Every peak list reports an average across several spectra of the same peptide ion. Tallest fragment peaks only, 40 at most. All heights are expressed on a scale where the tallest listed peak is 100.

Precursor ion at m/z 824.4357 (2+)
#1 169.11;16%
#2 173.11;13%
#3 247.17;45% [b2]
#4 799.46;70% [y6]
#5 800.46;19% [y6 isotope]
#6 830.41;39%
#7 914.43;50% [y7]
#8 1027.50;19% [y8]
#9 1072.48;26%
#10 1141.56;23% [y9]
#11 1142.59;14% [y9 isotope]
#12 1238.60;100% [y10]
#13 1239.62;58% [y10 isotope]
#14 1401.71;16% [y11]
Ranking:
1. FVYPNIDHLIFNR: very high
PTMs: none
Explained intensity: 81%
Cleavages seen: 6 of 12
Order not shown by the fragments: F1-V2, H8-R13

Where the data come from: Biological source: Zea mays. Fragmentation method: HCD. Fragment masses are of low resolution, good to about 0.5 m/z.